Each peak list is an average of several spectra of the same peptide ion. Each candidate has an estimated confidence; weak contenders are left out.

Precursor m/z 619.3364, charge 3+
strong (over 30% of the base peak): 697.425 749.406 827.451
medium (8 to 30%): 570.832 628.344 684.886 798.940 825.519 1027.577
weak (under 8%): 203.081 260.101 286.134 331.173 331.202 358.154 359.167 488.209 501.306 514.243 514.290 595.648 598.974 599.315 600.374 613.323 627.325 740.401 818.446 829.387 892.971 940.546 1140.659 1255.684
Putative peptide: AMGVELDLSDKPVGLGVR, confident, 99%
Modifications: none
Formula: C80H138N22O26S
Order not fixed by the main ion series: G14-L15, G16-R18
Matched peaks: 827.451 (y16++); 749.406 (y14++); 697.425 (y7); 684.886 (y13++); 628.344 (y12++); 798.940 (y15++); 1027.577 (y10); 825.519 (y8); 570.832 (y11++); 501.306 (y5); 740.401 (y14-H2O++); 940.546 (y9); 260.101 (b3); 892.971 (y17++); 331.173 (a4); 595.648 (y17+++); 514.290 (y10++); 818.446 (y16-H2O++); 600.374 (y6); 286.134 (int. GVE); 1255.684 (y12); 359.167 (b4); 358.154 (int. ELD); 1140.659 (y11); 613.323 (p-H2O+++); 203.081 (b2); 331.202 (y3); 488.209 (b5)

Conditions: Derived from Zea mays. Peptides were fragmented with CID.